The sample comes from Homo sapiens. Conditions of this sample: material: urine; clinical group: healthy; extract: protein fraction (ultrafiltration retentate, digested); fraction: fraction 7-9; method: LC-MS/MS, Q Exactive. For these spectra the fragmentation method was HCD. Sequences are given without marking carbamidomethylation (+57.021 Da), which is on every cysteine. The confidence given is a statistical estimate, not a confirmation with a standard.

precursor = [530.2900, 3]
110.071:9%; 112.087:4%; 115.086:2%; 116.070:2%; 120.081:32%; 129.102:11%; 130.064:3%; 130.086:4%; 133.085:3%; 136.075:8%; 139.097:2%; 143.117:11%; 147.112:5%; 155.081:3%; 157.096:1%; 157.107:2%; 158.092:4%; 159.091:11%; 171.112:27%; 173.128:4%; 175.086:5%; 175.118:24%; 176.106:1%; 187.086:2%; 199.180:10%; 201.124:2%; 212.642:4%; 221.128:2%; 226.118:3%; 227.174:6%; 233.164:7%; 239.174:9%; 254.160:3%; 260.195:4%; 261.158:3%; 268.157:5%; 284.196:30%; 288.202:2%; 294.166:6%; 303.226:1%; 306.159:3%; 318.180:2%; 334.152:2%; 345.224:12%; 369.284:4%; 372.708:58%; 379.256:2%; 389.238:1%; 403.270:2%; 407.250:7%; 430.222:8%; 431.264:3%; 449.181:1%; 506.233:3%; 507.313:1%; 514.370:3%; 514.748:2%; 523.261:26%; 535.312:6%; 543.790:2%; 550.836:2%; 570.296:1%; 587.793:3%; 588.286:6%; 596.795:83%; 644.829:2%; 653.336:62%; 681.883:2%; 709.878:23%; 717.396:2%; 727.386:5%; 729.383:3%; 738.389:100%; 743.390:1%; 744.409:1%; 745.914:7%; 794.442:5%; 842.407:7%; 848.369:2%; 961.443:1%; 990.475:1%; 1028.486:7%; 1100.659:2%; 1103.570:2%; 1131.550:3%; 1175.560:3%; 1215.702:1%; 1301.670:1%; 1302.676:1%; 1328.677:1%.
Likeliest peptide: IGLLFWDGRGEGLR
Confidence in the match: near certain
Next best: -
PTMs: none | Chemical formula: C73H113N21O19 | Precursor mass error: -2.5 ppm | Share of listed intensity explained: 78% | Source protein: Inter-alpha-trypsin inhibitor heavy chain H4 (ITIH4, Q14624) | Residues: 845-858 | Residues whose order the peaks leave open: G8-E11
Annotated peaks: y13(2+) at 738.389 | y10(2+) at 596.795 | y11(2+) at 653.336 | y7(2+) at 372.708 | imm F at 120.081 | b3 at 284.196 | b2 at 171.112 | y9(2+) at 523.261 | y1 at 175.118 | y12(2+) at 709.878 | y3 at 345.224 | a2 at 143.117 | imm W at 159.091 | int LL-CO at 199.180 | y8(2+) at 430.222 | int LF-CO at 233.164 | y8-NH3 at 842.407 | y9-NH3 at 1028.486 | y10-NH3(2+) at 588.286 | int LL at 227.174 | y7-NH3 at 727.386 | y1-NH3 at 158.092 | imm R-NH3 at 112.087 | y10-NH3 at 1175.560 | y13-H2O(2+) at 729.383 | int FW-CO at 306.159 | int GLLF at 431.264 | y10-H2O(2+) at 587.793 | int LF at 261.158 | int FW at 334.152 | y9-NH3(2+) at 514.748 | y11-NH3(2+) at 644.829 | y2 at 288.202 | y1-H2O at 157.107 | b12+i at 1302.676 | b12 at 1301.670 | y7 at 744.409 | int FWD at 449.181